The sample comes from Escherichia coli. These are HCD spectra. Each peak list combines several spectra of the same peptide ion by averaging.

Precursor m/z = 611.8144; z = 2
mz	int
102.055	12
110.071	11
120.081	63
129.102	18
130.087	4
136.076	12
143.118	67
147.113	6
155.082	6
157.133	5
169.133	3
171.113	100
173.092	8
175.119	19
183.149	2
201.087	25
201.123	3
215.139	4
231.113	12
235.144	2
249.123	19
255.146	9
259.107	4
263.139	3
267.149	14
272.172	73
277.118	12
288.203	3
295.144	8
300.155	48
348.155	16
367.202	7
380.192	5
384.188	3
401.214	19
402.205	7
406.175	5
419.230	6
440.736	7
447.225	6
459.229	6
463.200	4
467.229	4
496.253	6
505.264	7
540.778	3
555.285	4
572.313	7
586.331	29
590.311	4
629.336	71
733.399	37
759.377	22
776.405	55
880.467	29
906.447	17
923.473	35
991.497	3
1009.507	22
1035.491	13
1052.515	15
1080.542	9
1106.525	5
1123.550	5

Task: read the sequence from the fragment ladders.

For the precursor at m/z 611.8144 in charge state 2+, the neutral mass is 1221.614 Da.

With water plus a proton (19.018) as the starting point, the y ladder from the C-terminus reads:
y1 175.119: +156.101 = R
y2 272.172: +97.053 = P
y3 401.214: +129.042 = E
y4 572.313: +171.099 = K(+43.01)
y5 629.336: +57.023 = G
y6 776.405: +147.069 = F
y7 923.473: +147.068 = F
y8 1052.515: +129.042 = E
y9 1123.550: +71.035 = A
Subtracting the last y ion from MH+: 99.07 = V

b series | from N-terminus | start H+ (1.007):
b2 171.113: +170.106 = a mass that would fit A + V, or G + L/I
b3 300.155: +129.042 = E
b4 447.225: +147.070 = F

The matching sequence is VAEFFGK[Carbamyl]EPR, which has a calculated mass of 1221.614 Da.

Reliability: firm, 99%
Ion assignments: 102.055 is immonium E; 120.081 is immonium F; 143.118 is a2; 171.113 is b2; 173.092 is AE-CO internal; 175.119 is y1; 201.087 is AE internal; 249.123 is EF-CO internal; 255.146 is y2-NH3; 259.107 is EF-H2O internal; 267.149 is FF-CO internal; 272.172 is y2; 277.118 is EF internal; 295.144 is FF internal; 300.155 is b3; 348.155 is AEF internal; 380.192 is y6-NH3^2+; 384.188 is y3-NH3; 401.214 is y3; 419.230 is a4; 447.225 is b4; 467.229 is b8-H2O^2+; 555.285 is y4-NH3; 572.313 is y4; 629.336 is y5; 759.377 is y6-NH3; 776.405 is y6; 906.447 is y7-NH3; 923.473 is y7; 1035.491 is y8-NH3; 1052.515 is y8; 1106.525 is y9-NH3; 1123.550 is y9